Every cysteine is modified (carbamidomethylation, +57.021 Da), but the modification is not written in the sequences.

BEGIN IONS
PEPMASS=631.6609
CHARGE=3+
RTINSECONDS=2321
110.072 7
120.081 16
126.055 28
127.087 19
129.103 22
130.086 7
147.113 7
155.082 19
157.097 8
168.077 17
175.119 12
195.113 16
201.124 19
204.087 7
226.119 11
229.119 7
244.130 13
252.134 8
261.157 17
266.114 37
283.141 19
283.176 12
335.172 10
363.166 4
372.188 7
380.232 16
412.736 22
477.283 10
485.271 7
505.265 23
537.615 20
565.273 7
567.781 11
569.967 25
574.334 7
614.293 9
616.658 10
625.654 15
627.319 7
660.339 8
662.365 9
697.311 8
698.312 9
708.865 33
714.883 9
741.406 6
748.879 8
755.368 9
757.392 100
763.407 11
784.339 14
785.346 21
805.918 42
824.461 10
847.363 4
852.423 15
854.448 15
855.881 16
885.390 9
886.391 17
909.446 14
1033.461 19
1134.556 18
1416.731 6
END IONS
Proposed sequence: QGPPPPGKPQGPPPQGDNK (firm)
Molecular formula: C83H129N25O26 | Calculated monoisotopic mass: 1891.9541 Da | Precursor error: +3.6 ppm | Matched intensity: 64% | Source protein: Basic salivary proline-rich protein 2 (PRB2, P02812) | Organism: Homo sapiens | Order taken from the database: Q1-G2, G7-K8, P9-Q10, P13-D17
Ions assigned: 757.392 = y15^2 | 805.918 = y16^2 | 266.114 = b3-17 | 708.865 = y14^2 | 569.967 = y17^3 | 129.103 = y1-18 | 537.615 = y16^3 | 283.141 = b3 | 127.087 = internal GP-28 | 155.082 = internal GP | 1134.556 = y11 | 261.157 = y2 | 168.077 = b2-18 | 195.113 = internal PP | 380.232 = internal PPGK | 854.448 = y17^2 | 852.423 = y8 | 625.654 = prec-18^3 | 909.446 = y9 | 244.130 = y2-17 | 283.176 = internal PGK | 567.781 = y11^2 | 226.119 = internal PQ | 477.283 = internal PPPGK | 755.368 = y7 | 614.293 = b7-17 | 660.339 = y13^2 | 748.879 = y15-17^2 | 252.134 = internal GPP | 130.086 = y1-17 | 574.334 = internal PPPPGK | 147.113 = y1 | 741.406 = b8-18 | 1416.731 = y14 | 363.166 = b4-17

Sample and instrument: Species sampled: Homo sapiens. Experimental condition: material: stimulated saliva; extract: LysC and trypsin digest; method: nano-LC C18 reversed phase, Q Exactive HF, top12 DDA HCD. Fragmented using HCD.